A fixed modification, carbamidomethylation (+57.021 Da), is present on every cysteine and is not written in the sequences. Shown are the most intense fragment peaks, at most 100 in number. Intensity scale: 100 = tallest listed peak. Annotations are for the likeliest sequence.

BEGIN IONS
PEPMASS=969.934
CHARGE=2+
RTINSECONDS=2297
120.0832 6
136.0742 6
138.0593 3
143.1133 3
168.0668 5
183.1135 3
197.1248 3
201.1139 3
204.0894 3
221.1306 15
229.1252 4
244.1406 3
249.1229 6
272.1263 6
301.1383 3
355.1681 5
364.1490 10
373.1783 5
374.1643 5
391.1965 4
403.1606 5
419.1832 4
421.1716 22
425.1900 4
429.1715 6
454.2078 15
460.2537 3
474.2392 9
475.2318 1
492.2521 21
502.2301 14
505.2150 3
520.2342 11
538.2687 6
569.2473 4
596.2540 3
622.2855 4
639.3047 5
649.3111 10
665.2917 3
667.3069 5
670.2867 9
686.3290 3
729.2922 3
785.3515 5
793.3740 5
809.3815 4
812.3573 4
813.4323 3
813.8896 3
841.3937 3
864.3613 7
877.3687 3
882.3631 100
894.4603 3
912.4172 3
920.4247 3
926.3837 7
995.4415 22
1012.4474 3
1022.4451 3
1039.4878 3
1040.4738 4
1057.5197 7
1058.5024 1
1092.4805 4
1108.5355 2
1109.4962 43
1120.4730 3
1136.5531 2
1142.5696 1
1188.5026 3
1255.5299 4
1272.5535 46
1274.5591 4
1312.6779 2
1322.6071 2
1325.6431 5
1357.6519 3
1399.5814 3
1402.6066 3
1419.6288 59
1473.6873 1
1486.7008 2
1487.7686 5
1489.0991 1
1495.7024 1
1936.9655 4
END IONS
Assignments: {"y3": 454.2078, "y4": 569.2473, "y5": 670.2867, "y7": 882.3631, "y8": 995.4415, "y9": 1109.4962, "y10": 1272.5535, "y11": 1419.6288, "b2": 249.1229, "b3": 364.1490, "b4": 421.1716, "b5": 520.2342, "b6": 667.3069, "b9": 1057.5197, "y7-H2O": 864.3613, "y9-NH3": 1092.4805, "y10-NH3": 1255.5299, "y11-NH3": 1402.6066, "b4-H2O": 403.1606, "b5-H2O": 502.2301, "b6-H2O": 649.3111, "b7-H2O": 812.3573, "b8-H2O": 926.3837, "b9-H2O": 1039.4878, "b9-NH3": 1040.4738, "b10-H2O": 1136.5531, "a2": 221.1306, "a5": 492.2521, "a6": 639.3047, "internal DGV": 272.1263, "internal YNL": 391.1965, "internal FYNL": 538.2687, "imm(F)": 120.0832, "imm(Y)": 136.0742}
Proposed sequence: TFDGVFYNLPDTDCFK
Confidence: very strong
Elemental formula: C89H123N19O28S; Monoisotopic mass: 1937.8506 Da; From protein: Vitellogenin-1 (A0A1Z5LIL2); Organism: Ornithodoros moubata; Precursor neutral mass: 1937.853 Da; Order not fixed by the main ion series: T1-F2, P10-D11, C14-K16

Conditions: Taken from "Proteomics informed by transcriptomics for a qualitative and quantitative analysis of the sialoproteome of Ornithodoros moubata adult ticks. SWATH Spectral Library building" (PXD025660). The sample under study is from Ornithodoros moubata. Conditions of this sample: material: saliva; time: adult, newly moulted, 4 months old; treatment: pilocarpine-stimulated salivation. The sample was digested using trypsin. Tandem mass spectra were obtained on TripleTOF 6600.